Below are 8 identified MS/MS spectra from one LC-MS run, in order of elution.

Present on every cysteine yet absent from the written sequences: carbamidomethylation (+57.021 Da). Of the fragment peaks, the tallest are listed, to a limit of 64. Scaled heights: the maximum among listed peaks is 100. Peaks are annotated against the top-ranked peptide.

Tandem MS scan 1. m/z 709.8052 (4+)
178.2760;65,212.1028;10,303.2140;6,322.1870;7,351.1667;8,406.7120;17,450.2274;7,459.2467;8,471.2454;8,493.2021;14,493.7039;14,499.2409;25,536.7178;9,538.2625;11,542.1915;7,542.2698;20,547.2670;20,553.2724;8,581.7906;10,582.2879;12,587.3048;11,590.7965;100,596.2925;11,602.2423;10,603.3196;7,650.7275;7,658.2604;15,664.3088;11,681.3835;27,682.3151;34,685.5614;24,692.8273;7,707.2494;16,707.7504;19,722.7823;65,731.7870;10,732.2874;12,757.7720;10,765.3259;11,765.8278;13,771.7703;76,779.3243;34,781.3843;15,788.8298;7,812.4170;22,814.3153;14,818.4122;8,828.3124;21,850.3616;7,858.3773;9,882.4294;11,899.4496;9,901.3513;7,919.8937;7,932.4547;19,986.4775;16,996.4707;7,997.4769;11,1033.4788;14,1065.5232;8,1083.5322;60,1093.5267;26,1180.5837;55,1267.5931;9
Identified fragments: 322.19 = y2 +FR | 459.25 = y3 +H | 587.30 = y4 +Q | 812.42 = y6 +PQ | 406.71 = y6++ | 899.45 = y7 +S | 450.23 = y7++ | 986.48 = y8 +S | 1083.53 = y9 +P | 542.27 = y9++ | 1180.58 = y10 +P | 590.80 = y10++ | 542.19 = b8++ | 707.25 = b11++ +SEN | 771.77 = b12++ +E | 828.31 = b13++ +L | 882.43 = y7-NH3 | 1065.52 = y9-H2O | 581.79 = y10-H2O++ | 582.29 = y10-NH3++ | 493.20 = b8-H3PO4++ | 536.72 = b9-H3PO4++ | 658.26 = b11-H3PO4++ | 722.78 = b12-H3PO4++ | 779.32 = b13-H3PO4++ | 919.89 = b16-H3PO4++ | 493.70 = b8-H3PO4++ iso1 | 707.75 = b11++ iso1
Peptide call: RREEDDS[Phospho]DSENELPPSSPQQHFR with an M+1 precursor - firm
Calculated monoisotopic mass: 2834.1893 Da | Neutral mass: 2835.192 Da (M+1 peak) | Stretches of unproven order: R1-D8, S9-N11, P18-Q19, F22-R23

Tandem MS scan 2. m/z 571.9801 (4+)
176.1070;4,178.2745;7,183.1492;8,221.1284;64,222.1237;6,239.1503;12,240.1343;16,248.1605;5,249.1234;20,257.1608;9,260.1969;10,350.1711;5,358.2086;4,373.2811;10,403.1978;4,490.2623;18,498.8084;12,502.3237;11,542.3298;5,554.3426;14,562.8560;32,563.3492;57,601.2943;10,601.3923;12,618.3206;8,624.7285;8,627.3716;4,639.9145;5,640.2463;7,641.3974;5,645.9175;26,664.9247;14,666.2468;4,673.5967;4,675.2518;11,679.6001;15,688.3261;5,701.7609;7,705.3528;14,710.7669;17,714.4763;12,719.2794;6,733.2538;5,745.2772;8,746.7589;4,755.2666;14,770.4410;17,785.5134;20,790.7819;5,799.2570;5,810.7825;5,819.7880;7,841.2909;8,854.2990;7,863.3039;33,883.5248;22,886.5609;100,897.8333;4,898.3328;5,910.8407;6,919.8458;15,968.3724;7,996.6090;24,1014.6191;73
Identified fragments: 248.16 = y2 +TK | 490.26 = y4 +NQ | 618.32 = y5 +Q | 705.35 = y6 +S | 624.73 = y10++ | 675.25 = y11++ +T | 755.27 = y12++ +C | 819.79 = y13++ +E | 863.30 = y14++ +S | 919.85 = y15++ +L | 968.37 = y16++ +P | 249.12 = b2 +TF | 350.17 = b3 +T | 358.21 = y3-H2O | 601.29 = y5-NH3 | 688.33 = y6-NH3 | 666.25 = y11-H2O++ | 746.76 = y12-NH3++ | 810.78 = y13-H2O++ | 854.30 = y14-H2O++ | 910.84 = y15-H2O++ | 221.13 = a2
Peptide call: TFTPLSECTSEECSQNQTK with a calcium ion in place of two protons (+37.947 Da) (unlocalised) - good
Neutral mass: 2283.891 Da

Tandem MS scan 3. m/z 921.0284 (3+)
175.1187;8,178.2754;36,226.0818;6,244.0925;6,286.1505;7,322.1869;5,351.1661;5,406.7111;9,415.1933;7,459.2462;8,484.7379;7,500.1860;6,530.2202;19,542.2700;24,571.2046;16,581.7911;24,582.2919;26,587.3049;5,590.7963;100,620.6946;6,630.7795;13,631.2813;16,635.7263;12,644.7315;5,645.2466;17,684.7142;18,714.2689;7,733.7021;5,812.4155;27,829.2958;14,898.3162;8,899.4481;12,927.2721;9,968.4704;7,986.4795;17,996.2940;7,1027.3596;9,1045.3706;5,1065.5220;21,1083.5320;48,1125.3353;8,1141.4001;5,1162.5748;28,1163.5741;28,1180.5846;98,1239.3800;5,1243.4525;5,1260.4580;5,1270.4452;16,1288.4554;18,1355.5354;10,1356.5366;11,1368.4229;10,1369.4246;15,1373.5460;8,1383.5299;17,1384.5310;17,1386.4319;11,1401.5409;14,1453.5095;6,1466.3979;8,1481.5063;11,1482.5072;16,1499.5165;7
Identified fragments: 175.12 = y1 +R | 322.19 = y2 +F | 459.25 = y3 +H | 587.30 = y4 +Q | 812.42 = y6 +PQ | 406.71 = y6++ | 899.45 = y7 +S | 986.48 = y8 +S | 1083.53 = y9 +P | 542.27 = y9++ | 1180.58 = y10 +P | 590.80 = y10++ | 286.15 = b2 +RE | 415.19 = b3 +E | 530.22 = b4 +D | 645.25 = b5 +D | 927.27 = b7 +S[Phospho]D | 1466.40 = b11 | 733.70 = b11++ | 968.47 = y8-H2O | 484.74 = y8-H2O++ | 1065.52 = y9-H2O | 1162.57 = y10-H2O | 581.79 = y10-H2O++ | 714.27 = b6-H3PO4 | 829.30 = b7-H3PO4 | 996.29 = b8-H3PO4 | 1125.34 = b9-H3PO4 | 1239.38 = b10-H3PO4 | 1368.42 = b11-H3PO4 | 684.71 = b11-H3PO4++ | 1481.51 = b12-H3PO4 | 226.08 = internal EN-H2O | 244.09 = internal EN | 582.29 = y10-H2O++ iso1 | 1163.57 = y10-H2O iso1 | 1369.42 = b11-H3PO4 iso1 | 1482.51 = b12-H3PO4 iso1
Peptide call: REEDDS[Phospho]DS[Phospho]ENELPPSSPQQHFR with an M+2 precursor - firm
Calculated monoisotopic mass: 2758.0545 Da | Neutral mass: 2760.063 Da (M+2 peak) | Stretches of unproven order: R1-E2, S6-D7, S8-E11, P17-Q18

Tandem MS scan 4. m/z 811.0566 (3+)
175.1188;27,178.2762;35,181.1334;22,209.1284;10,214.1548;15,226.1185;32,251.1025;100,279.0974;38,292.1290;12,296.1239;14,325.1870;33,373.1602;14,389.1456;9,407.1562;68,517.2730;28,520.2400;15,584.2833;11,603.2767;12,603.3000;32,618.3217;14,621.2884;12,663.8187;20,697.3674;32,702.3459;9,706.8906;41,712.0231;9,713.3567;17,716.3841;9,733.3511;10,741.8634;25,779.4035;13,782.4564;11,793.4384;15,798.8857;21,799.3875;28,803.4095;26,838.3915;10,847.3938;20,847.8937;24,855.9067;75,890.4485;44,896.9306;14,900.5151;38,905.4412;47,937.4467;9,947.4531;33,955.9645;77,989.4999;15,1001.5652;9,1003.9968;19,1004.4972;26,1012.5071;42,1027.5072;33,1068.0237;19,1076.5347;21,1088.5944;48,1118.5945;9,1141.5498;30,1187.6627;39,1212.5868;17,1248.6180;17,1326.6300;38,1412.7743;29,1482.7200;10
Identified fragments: 175.12 = y1 +R | 603.30 = y5 | 716.38 = y6 +I | 803.41 = y7 +S | 890.45 = y8 +S | 1027.51 = y9 +H | 1141.55 = y10 +N | 1212.59 = y11 +A | 1326.63 = y12 +N | 663.82 = y12++ | 713.36 = y13++ +V | 1482.72 = y14 +G | 741.86 = y14++ | 798.89 = y15++ +N | 855.91 = y16++ +N | 905.44 = y17++ +V | 955.96 = y18++ +T | 1012.51 = y19++ +L | 1076.53 = y20++ +Q | 279.10 = b2 +DY | 407.16 = b3 +Q | 520.24 = b4 +L | 621.29 = b5 +T | 733.35 = y14-NH3++ | 847.39 = y16-NH3++ | 896.93 = y17-NH3++ | 947.45 = y18-NH3++ | 1004.00 = y19-NH3++ | 1068.02 = y20-NH3++ | 389.15 = b3-H2O | 603.28 = b5-H2O | 702.35 = b6-H2O | 251.10 = a2 | 292.13 = internal YQ | 799.39 = y15++ iso1 | 847.89 = y16-NH3++ iso1 | 1004.50 = y19-NH3++ iso1
Peptide call: DYQLTVNNGVNANHSSIGSFHR with an M+1 precursor - firm
Calculated monoisotopic mass: 2429.1472 Da | Neutral mass: 2430.148 Da (M+1 peak) | Stretches of unproven order: D1-Y2, G18-H21

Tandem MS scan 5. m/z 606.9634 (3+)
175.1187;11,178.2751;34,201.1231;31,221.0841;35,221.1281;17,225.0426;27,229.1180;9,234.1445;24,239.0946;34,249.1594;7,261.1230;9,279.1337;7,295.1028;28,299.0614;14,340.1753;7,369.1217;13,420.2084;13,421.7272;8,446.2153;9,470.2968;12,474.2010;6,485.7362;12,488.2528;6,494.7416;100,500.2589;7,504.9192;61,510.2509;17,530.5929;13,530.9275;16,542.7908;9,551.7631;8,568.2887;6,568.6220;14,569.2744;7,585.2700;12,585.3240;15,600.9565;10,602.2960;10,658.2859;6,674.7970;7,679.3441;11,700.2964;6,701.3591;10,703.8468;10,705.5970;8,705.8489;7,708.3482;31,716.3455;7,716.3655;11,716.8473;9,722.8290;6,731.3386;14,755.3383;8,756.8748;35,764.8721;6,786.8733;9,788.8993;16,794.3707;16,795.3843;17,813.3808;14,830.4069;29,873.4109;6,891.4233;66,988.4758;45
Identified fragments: 234.14 = y2 +SK | 420.21 = y4 +GE | 679.34 = y6 +MK | 340.18 = y6++ | 794.37 = y7 +D | 891.42 = y8 +P | 446.22 = y8++ | 988.48 = y9 +P | 494.74 = y9++ | 551.76 = y10++ +N | 674.80 = y12++ +DM | 731.34 = y13++ +L | 795.38 = y14++ +K | 530.59 = y14+++ | 568.29 = y15+++ +L | 229.12 = b2 +DL | 470.30 = b4 +KL | 585.32 = b5 +D | 716.37 = b6 +M | 830.41 = b7 +N | 873.41 = y8-H2O | 485.74 = y9-H2O++ | 722.83 = y13-NH3++ | 786.87 = y14-NH3++ | 813.38 = b7-NH3 | 201.12 = a2 | 600.96 = prec-NH3+++ | 474.20 = internal LDMN | 488.25 = internal KLDM | 569.27 = internal PPDMK | 658.29 = internal PDMKGE | 530.93 = y14+++ iso1 | 568.62 = y15+++ iso1
Peptide call: DLKLDMNPPDMKGESK with an M+1 precursor - firm
Calculated monoisotopic mass: 1816.8699 Da | Neutral mass: 1817.868 Da (M+1 peak) | Stretches of unproven order: M11-K12, G13-E14, S15-K16

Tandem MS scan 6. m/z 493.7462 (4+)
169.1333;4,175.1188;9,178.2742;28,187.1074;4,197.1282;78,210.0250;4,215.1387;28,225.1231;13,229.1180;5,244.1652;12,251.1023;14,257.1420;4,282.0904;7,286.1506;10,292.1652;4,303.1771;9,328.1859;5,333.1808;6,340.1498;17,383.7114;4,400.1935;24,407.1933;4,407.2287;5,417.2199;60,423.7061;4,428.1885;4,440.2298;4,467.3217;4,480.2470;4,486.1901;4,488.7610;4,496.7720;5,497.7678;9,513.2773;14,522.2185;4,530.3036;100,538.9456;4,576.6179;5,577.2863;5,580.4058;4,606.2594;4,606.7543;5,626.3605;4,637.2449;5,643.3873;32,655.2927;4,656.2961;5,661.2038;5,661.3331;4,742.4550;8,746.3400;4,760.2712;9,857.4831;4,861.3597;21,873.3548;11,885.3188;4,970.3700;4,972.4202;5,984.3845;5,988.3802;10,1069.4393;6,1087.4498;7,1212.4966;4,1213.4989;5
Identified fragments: 175.12 = y1 +R | 303.18 = y2 +Q | 417.22 = y3 +N | 530.30 = y4 +L | 643.39 = y5 +I | 742.46 = y6 +V | 497.77 = y8++ +LD[Cation:Al] | 577.29 = y14+++ | 286.15 = y2-NH3 | 400.19 = y3-NH3 | 513.28 = y4-NH3 | 257.14 = y4-NH3++ | 626.36 = y5-NH3 | 488.76 = y8-H2O++ | 225.12 = b2-H2O | 340.15 = b3-H2O | 746.34 = b6-H2O | 861.36 = b7-H2O | 1212.50 = b10-H2O | 606.75 = b10-H2O++ | 215.14 = a2 | 229.12 = internal ID | 292.17 = internal YK | 328.19 = internal DVL | 407.19 = internal DYK | 522.22 = internal DYKD | 1213.50 = b10-H2O iso1
Peptide call: EIDYKDDVLDVILNQR with an aluminium ion in place of three protons (+23.958 Da) (unlocalised) - good
Neutral mass: 1970.956 Da

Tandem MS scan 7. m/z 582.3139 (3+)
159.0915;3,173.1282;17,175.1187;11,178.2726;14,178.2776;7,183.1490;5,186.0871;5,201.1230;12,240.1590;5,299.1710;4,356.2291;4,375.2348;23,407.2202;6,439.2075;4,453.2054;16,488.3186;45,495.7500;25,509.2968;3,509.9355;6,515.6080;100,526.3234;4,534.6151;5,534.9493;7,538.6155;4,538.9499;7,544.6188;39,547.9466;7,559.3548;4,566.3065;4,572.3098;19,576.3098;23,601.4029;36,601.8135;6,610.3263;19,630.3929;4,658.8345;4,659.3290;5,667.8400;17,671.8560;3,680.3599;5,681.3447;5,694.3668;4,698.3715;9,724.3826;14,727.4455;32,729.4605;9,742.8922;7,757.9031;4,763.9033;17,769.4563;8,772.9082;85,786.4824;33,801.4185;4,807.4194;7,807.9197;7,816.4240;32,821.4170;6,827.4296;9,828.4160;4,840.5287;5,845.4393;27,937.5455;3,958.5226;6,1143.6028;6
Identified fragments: 175.12 = y1 +R | 375.23 = y3 +LS | 488.32 = y4 +L | 559.35 = y5 +A | 630.39 = y6 +A | 727.45 = y7 +P | 840.53 = y8 +L | 667.84 = y12++ | 724.38 = y13++ +L | 772.91 = y14++ +P | 515.61 = y14+++ | 816.42 = y15++ +S | 544.62 = y15+++ | 201.12 = b2 +LS | 937.55 = y9-NH3 | 658.83 = y12-H2O++ | 659.33 = y12-NH3++ | 763.90 = y14-H2O++ | 807.42 = y15-H2O++ | 173.13 = a2 | 576.31 = prec-H2O+++ | 807.92 = y15-H2O++ iso1
Peptide call: LSPLDNINLPAALLSR and a calcium ion in place of two protons (+37.947 Da), position not fixed by the fragments - good
Neutral mass: 1743.920 Da

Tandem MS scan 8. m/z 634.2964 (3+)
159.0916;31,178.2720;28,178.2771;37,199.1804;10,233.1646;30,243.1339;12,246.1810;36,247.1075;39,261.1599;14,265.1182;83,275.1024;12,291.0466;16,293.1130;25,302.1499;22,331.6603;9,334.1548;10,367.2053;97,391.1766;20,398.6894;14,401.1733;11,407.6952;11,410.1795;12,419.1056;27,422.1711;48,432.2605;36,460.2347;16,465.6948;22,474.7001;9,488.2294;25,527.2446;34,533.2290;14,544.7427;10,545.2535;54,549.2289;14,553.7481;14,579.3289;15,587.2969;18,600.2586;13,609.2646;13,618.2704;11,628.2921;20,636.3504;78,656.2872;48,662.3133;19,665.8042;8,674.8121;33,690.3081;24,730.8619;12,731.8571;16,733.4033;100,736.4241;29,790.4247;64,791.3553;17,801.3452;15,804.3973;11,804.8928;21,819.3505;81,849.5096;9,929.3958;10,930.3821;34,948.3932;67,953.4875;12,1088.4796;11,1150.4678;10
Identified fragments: 246.18 = y2 +VK | 432.26 = y3 +W | 579.33 = y4 +F | 636.35 = y5 +G | 733.40 = y6 +P | 367.21 = y6++ | 790.42 = y7 +G | 953.49 = y8 +Y | 618.27 = y10++ +E[Cation:Al]E | 674.81 = y11++ +L | 804.89 = y13++ +FL | 293.11 = b2 +EY | 819.35 = b6 | 948.39 = b7 +E | 609.26 = y10-H2O++ | 665.80 = y11-H2O++ | 275.10 = b2-H2O | 422.17 = b3-H2O | 801.35 = b6-H2O | 930.38 = b7-H2O | 1150.47 = b9-H2O | 265.12 = a2 | 791.36 = a6 | 628.29 = prec-H2O+++ | 233.16 = internal FL-CO | 261.16 = internal FL | 302.15 = internal PGF | 334.15 = internal FW | 391.18 = internal GFW | 488.23 = internal PGFW | 527.24 = internal FLLE[Cation:Al] | 587.30 = internal PGFWV | 159.09 = immonium W
Peptide call: EYFLLEEYGPGFWVK with an aluminium ion in place of three protons (+23.958 Da) (unlocalised) - good
Neutral mass: 1899.867 Da

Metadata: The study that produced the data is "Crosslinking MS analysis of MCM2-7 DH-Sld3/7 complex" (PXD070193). The biological source of the sample is Saccharomyces cerevisiae. Sample conditions: run type: fraction series; material: purified MCM2-7 double hexamer-Sld3/Sld7 protein complex; treatment: BS3 crosslinking; dose: 5 mM BS3; extract: tryptic peptides, size exclusion enriched crosslinked peptides; fraction: SEC fraction 10. Digestion was done with trypsin. Data acquired on Orbitrap Fusion Lumos.